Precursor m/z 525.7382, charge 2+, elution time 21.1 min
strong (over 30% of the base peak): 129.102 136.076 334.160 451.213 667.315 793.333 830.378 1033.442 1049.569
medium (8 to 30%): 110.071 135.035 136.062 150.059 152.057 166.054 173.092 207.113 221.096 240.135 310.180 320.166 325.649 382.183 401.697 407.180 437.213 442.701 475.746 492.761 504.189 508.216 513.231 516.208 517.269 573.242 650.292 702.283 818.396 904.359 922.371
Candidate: KETGNHYAM (99%)
Modified residues: none | Formula: C44H67N13O15S | Calculated mass: 1049.4600 Da | Precursor error: +1.7 ppm | Share of listed intensity explained: 55% | Bonds covered: 5 of 8 | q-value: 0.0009 | Order not fixed by the main ion series: T3-H6
Interpreted peaks: y1 = 150.059, y2 = 221.096, y7 = 793.333, y8 = 922.371, b6 = 667.315, b6++ = 334.160, b7 = 830.378, b8++ = 451.213, y8-H2O = 904.359, b2-H2O = 240.135, b5-NH3 = 513.231, b6-NH3 = 650.292, b6-NH3++ = 325.649, b7-NH3++ = 407.180, b8-NH3++ = 442.701, imm(H) = 110.071, imm(Y) = 136.076

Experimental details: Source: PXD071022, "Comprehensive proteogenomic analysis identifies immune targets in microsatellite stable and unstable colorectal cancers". The sample material stems from Homo sapiens. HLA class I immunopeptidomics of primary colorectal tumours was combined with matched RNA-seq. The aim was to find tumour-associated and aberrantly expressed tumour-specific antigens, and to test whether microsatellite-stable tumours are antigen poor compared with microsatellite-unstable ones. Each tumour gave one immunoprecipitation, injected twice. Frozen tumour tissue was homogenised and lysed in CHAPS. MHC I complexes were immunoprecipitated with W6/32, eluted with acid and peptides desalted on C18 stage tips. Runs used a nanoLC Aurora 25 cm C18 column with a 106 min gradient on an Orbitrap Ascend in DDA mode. Note that the peptides were measured with no protease digestion. Which instrument? Orbitrap Ascend.